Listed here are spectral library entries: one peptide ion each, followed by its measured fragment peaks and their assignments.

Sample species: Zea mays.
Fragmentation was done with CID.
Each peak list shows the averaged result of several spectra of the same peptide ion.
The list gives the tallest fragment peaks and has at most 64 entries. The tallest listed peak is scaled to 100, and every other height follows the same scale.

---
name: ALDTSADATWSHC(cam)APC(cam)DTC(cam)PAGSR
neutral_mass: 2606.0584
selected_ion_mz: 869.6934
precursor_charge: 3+
masses: [300.149,401.195,470.218,487.254,488.227,541.254,559.263,560.719,674.291,744.304,744.800,745.316,746.331,748.328,788.297,788.799,846.364,863.354,863.677,881.336,931.857,932.362,967.375,1024.893,1060.407,1103.922,1120.437,1154.446,1211.960]
heights: [36,48,30,42,38,37,38,89,31,50,63,64,26,28,32,37,35,27,61,41,41,58,48,65,81,82,63,46,100]
ann: ["b3","b4","b5-H2O","y5","b5","b6-H2O","b6","y10(2+)","b7","b14(2+)","b14(2+) 13C",null,null,"y7","y14(2+)","y14(2+) 13C","b9","y8","parent-H2O(3+)","y15(2+)","y16(2+)","y16(2+) 13C","y17(2+)","y18(2+)","y19(2+)","y20(2+)","y10","y21(2+)","y22(2+)"]
Confidence: 99%

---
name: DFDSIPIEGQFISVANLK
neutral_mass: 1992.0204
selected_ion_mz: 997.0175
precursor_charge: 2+
masses: [263.100,301.156,316.182,378.122,429.263,431.122,445.266,447.143,448.138,452.205,465.154,523.282,526.292,532.228,533.218,544.337,550.244,560.223,576.286,578.235,580.335,581.261,588.310,616.360,617.347,631.367,668.354,669.368,708.387,712.294,713.248,720.379,765.438,781.437,784.853,814.910,825.385,843.413,865.925,866.466,867.443,891.518,892.528,914.470,922.392,944.463,979.943,987.919,987.996,988.469,988.984,990.484,999.423,1019.569,1056.166,1071.650,1076.598,1077.597,1125.770,1159.984,1205.637,1282.684,1415.772,1568.718]
heights: [10,5,8,16,9,5,9,63,12,6,67,5,5,13,8,5,21,57,6,45,7,5,8,7,9,10,10,6,100,6,5,6,17,13,14,20,9,7,5,8,5,7,8,6,5,6,10,7,10,6,10,5,10,6,6,7,7,9,6,5,6,5,44,6]
ann: ["b2",null,null,"b3",null,null,"y4","b4-H2O",null,null,"b4",null,null,null,null,"y5","a5","b5-H2O",null,"b5",null,null,null,null,null,"y6",null,null,"y13(2+)",null,null,null,null,null,null,null,null,null,null,null,null,"y8","y8 13C",null,null,null,null,null,"parent-H2O(2+)","parent-NH3(2+)","parent-NH3(2+) 13C",null,null,"y9",null,null,"y10","y10 13C",null,null,"y11",null,"y13",null]
Confidence: 99%

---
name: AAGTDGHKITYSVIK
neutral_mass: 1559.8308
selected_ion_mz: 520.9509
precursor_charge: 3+
masses: [115.081,115.089,115.100,116.089,143.084,147.114,170.090,242.184,260.197,306.152,306.171,386.202,398.179,398.202,443.807,446.298,468.186,473.926,491.278,491.609,497.294,497.618,514.950,557.283,573.341,580.296,596.280,609.369,630.840,631.347,637.348,664.377,667.340,681.371,698.298,700.882,701.390,709.375,709.895,710.331,710.408,710.886,711.420,736.896,745.414,795.350,799.472,823.493,951.588]
heights: [2,26,5,2,30,8,2,2,9,5,2,2,2,2,7,5,5,2,2,2,2,2,2,2,8,3,5,2,5,5,2,2,2,14,2,17,20,5,100,2,45,13,5,2,42,24,13,12,3]
ann: [null,"a2",null,null,"b2","y1",null,"y2-H2O","y2",null,null,null,"b5-H2O",null,null,"y4",null,null,null,null,null,null,"parent-H2O(3+)",null,"y10(2+)",null,null,"y5","y11(2+)","y11(2+) 13C",null,null,null,"y12(2+)",null,"y13-H2O(2+)","y13-NH3(2+)",null,"y13(2+)",null,"y6",null,"y6 13C","y14-NH3(2+)","y14(2+)",null,null,"y7","y8"]
Confidence: 99%

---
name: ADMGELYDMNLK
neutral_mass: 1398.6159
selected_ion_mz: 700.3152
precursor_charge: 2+
masses: [187.070,284.131,318.104,329.214,332.090,375.127,389.147,397.148,431.195,459.150,476.178,486.158,501.188,504.168,505.273,505.761,516.221,518.223,526.747,546.215,589.257,601.325,607.274,607.777,608.798,609.257,617.256,618.596,620.299,623.933,624.266,624.602,624.937,643.284,661.306,662.301,691.315,691.333,735.279,742.363,750.338,760.371,766.333,783.363,786.357,793.838,794.334,822.436,830.418,879.414,886.873,887.375,896.446,901.515,919.382,927.384,935.393,935.901,936.398,1025.485,1064.503,1082.500,1085.498,1213.546]
heights: [7,4,19,5,7,4,6,4,5,5,7,11,5,21,19,5,4,5,4,7,6,4,8,9,6,4,7,9,32,9,63,100,38,10,10,6,6,5,5,5,4,7,4,75,7,13,29,4,5,5,5,33,64,19,4,5,5,36,58,24,6,46,5,9]
ann: ["b2",null,"b3",null,null,"b4",null,null,"MGEL internal",null,"a5","b5-H2O",null,"b5","y4",null,null,null,null,null,"a6",null,"y10(2+)","y10(2+) 13C",null,null,"b6",null,"y5",null,null,null,null,null,null,null,null,null,null,null,null,null,"y6-NH3","y6",null,null,null,null,null,"y7-NH3",null,null,"y7",null,null,null,null,null,null,"y8","y9-H2O","y9",null,"y10"]
Confidence: 99%

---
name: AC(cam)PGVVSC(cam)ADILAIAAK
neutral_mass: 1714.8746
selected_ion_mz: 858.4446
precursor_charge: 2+
masses: [215.047,232.070,238.115,329.117,355.216,386.143,414.177,424.206,440.258,457.213,473.299,474.309,485.209,511.265,513.300,542.268,547.221,553.286,564.261,584.264,629.271,643.318,653.252,671.311,699.466,703.331,717.320,734.394,742.901,743.284,745.397,746.052,757.377,760.375,770.405,785.357,787.343,803.915,806.377,822.918,832.411,846.400,849.426,885.539,892.344,904.365,987.488,1000.375,1045.557,1083.473,1087.533,1114.571,1131.479,1132.594,1132.726,1198.607,1199.667,1231.660,1233.641,1241.289,1331.730,1356.637,1485.859,1486.832]
heights: [6,9,5,9,7,5,5,3,6,11,23,5,33,4,4,7,6,4,7,3,4,3,5,6,4,4,4,5,100,8,5,3,6,3,5,4,5,6,4,12,8,6,9,8,5,4,4,3,9,5,4,6,4,20,7,6,3,15,3,3,4,3,3,8]
ann: [null,"b2",null,"b3",null,"b4","C(cam)PGV internal",null,null,"a5","y5","y5 13C","b5",null,null,null,null,null,null,"b6",null,"a7",null,"b7","y7",null,null,"y15-NH3(2+)","y15(2+)",null,null,null,null,null,null,null,null,null,null,"y16(2+)",null,null,"parent-H2O(2+)","y9",null,null,null,null,"y10",null,null,"y11-H2O",null,"y11",null,null,null,"y12",null,null,null,null,null,null]
Confidence: 99%